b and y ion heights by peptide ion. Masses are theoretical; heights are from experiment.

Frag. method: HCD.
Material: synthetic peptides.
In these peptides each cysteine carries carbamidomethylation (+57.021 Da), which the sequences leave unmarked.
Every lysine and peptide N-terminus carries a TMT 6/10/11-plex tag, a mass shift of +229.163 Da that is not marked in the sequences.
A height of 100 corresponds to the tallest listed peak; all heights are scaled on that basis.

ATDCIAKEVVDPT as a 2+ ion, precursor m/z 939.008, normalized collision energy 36
pic 217.118 intensité 9 y2
pic 301.207 intensité 10 b1
pic 332.145 intensité 2 y3
pic 402.255 intensité 4 b2
pic 517.282 intensité 22 b3
pic 609.849 intensité 13 b7 2+
pic 674.371 intensité 54 b8 2+
pic 677.313 intensité 8 b4
pic 723.905 intensité 36 b9 2+
pic 773.439 intensité 13 b10 2+
pic 790.397 intensité 6 b5
pic 830.953 intensité 100 b11 2+
pic 861.434 intensité 7 b6
pic 879.479 intensité 3 b12 2+
pic 1087.620 intensité 2 y8
pic 1347.734 intensité 3 b8
pic 1446.803 intensité 2 b9

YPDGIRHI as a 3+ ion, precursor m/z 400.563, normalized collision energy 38
pic 132.102 intensité 11 y1
pic 269.161 intensité 13 y2
pic 298.187 intensité 5 y5 2+
pic 393.234 intensité 100 b1
pic 425.262 intensité 17 y3
pic 466.264 intensité 17 b6 2+
pic 490.286 intensité 2 b2
pic 534.793 intensité 1 b7 2+
pic 538.346 intensité 5 y4
pic 595.367 intensité 20 y5
pic 605.313 intensité 25 b3
pic 662.335 intensité 13 b4
pic 710.394 intensité 9 y6
pic 775.419 intensité 6 b5
pic 807.447 intensité 2 y7

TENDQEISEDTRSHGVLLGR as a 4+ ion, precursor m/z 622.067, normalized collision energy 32
pic 175.119 intensité 3 y1
pic 232.140 intensité 2 y2
pic 331.218 intensité 4 b1
pic 345.224 intensité 2 y3
pic 458.309 intensité 3 y4
pic 460.260 intensité 9 b2
pic 476.251 intensité 7 y13 3+
pic 513.946 intensité 4 y14 3+
pic 548.323 intensité 25 y10 2+
pic 574.303 intensité 14 b3
pic 605.836 intensité 15 y11 2+
pic 614.398 intensité 4 y6
pic 643.631 intensité 2 b15 3+
pic 670.357 intensité 16 y12 2+
pic 689.330 intensité 18 b4
pic 713.873 intensité 100 y13 2+
pic 770.416 intensité 45 y14 2+
pic 817.389 intensité 14 b5
pic 834.937 intensité 20 y15 2+
pic 898.966 intensité 2 y16 2+
pic 946.432 intensité 21 b6
pic 1059.516 intensité 1 b7

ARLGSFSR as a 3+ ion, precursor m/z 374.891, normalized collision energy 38
pic 175.119 intensité 74 y1
pic 205.113 intensité 2 y3 2+
pic 229.158 intensité 34 b2 2+
pic 262.151 intensité 45 y2
pic 301.207 intensité 40 b1
pic 314.211 intensité 5 b4 2+
pic 357.727 intensité 28 b5 2+
pic 409.219 intensité 49 y3
pic 411.733 intensité 6 y7 2+
pic 431.261 intensité 9 b6 2+
pic 496.251 intensité 44 y4
pic 553.273 intensité 100 y5
pic 666.357 intensité 43 y6

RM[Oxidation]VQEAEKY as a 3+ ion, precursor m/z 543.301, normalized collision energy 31
pic 182.081 intensité 15 y1
pic 193.639 intensité 9 b1 2+
pic 267.157 intensité 12 b2 2+
pic 316.691 intensité 14 b3 2+
pic 370.213 intensité 4 y4 2+
pic 380.720 intensité 13 b4 2+
pic 386.271 intensité 6 b1
pic 445.242 intensité 32 b5 2+
pic 480.760 intensité 14 b6 2+
pic 539.339 intensité 100 y2
pic 545.282 intensité 30 b7 2+
pic 632.375 intensité 4 b3
pic 668.382 intensité 77 y3
pic 739.419 intensité 85 y4
pic 868.461 intensité 42 y5
pic 996.520 intensité 9 y6
pic 1089.556 intensité 4 b7
pic 1095.588 intensité 16 y7

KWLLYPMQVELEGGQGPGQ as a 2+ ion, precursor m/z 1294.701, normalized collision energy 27
pic 147.076 intensité 6 y1
pic 204.098 intensité 3 y2
pic 301.151 intensité 44 y3
pic 358.172 intensité 64 y4
pic 486.231 intensité 14 y5
pic 543.252 intensité 18 y6
pic 587.428 intensité 13 b1
pic 600.274 intensité 43 y7
pic 729.316 intensité 19 y8
pic 773.507 intensité 10 b2
pic 809.483 intensité 6 b9 2+
pic 842.400 intensité 20 y9
pic 874.005 intensité 13 b10 2+
pic 886.591 intensité 18 b3
pic 930.547 intensité 19 b11 2+
pic 971.443 intensité 15 y10
pic 995.068 intensité 36 b12 2+
pic 999.676 intensité 46 b4
pic 1023.579 intensité 12 b13 2+
pic 1052.089 intensité 9 b14 2+
pic 1070.511 intensité 7 y11
pic 1116.119 intensité 85 b15 2+
pic 1144.629 intensité 59 b16 2+
pic 1162.739 intensité 100 b5
pic 1221.666 intensité 25 b18 2+
pic 1390.832 intensité 6 b7
pic 1426.663 intensité 31 y14
pic 1518.891 intensité 7 b8
pic 1589.726 intensité 4 y15
pic 1617.959 intensité 6 b9
pic 1747.002 intensité 5 b10
pic 1860.086 intensité 5 b11
pic 1989.128 intensité 6 b12

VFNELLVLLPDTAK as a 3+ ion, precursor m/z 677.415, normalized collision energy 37
pic 329.239 intensité 3 b1
pic 376.276 intensité 18 y1
pic 380.724 intensité 15 y5 2+
pic 437.266 intensité 2 y6 2+
pic 447.313 intensité 12 y2
pic 476.307 intensité 2 b2
pic 548.361 intensité 29 y3
pic 590.350 intensité 4 b3
pic 663.387 intensité 13 y4
pic 719.393 intensité 41 b4
pic 760.440 intensité 100 y5
pic 832.477 intensité 59 b5
pic 873.524 intensité 10 y6
pic 945.561 intensité 58 b6
pic 986.608 intensité 4 y7
pic 1044.629 intensité 31 b7
pic 1157.713 intensité 10 b8

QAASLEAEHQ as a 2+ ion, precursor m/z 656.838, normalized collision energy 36
pic 147.076 intensité 23 y1
pic 284.135 intensité 100 y2
pic 358.229 intensité 28 b1
pic 413.178 intensité 9 y3
pic 429.266 intensité 21 b2
pic 484.215 intensité 10 y4
pic 500.303 intensité 27 b3
pic 583.804 intensité 31 b9 2+
pic 587.335 intensité 39 b4
pic 613.258 intensité 3 y5
pic 700.419 intensité 33 b5
pic 726.342 intensité 1 y6
pic 813.374 intensité 2 y7
pic 829.462 intensité 61 b6
pic 884.411 intensité 1 y8
pic 900.499 intensité 45 b7
pic 955.448 intensité 3 y9
pic 1029.541 intensité 77 b8
pic 1166.600 intensité 1 b9

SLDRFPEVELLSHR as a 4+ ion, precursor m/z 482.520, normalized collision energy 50
pic 156.593 intensité 8 y2 2+
pic 175.119 intensité 100 y1
pic 200.109 intensité 4 y3 2+
pic 209.131 intensité 1 y5 3+
pic 252.145 intensité 15 y6 3+
pic 312.178 intensité 18 y2
pic 317.202 intensité 20 b1
pic 351.211 intensité 83 b4 2+
pic 399.210 intensité 64 y3
pic 424.745 intensité 13 b5 2+
pic 430.286 intensité 17 b2
pic 473.271 intensité 7 b6 2+
pic 512.294 intensité 32 y4
pic 537.793 intensité 55 b7 2+
pic 545.313 intensité 50 b3
pic 587.327 intensité 7 b8 2+
pic 625.378 intensité 10 y5
pic 651.848 intensité 5 b9 2+
pic 701.414 intensité 3 b4
pic 754.421 intensité 3 y6
pic 1074.578 intensité 6 b7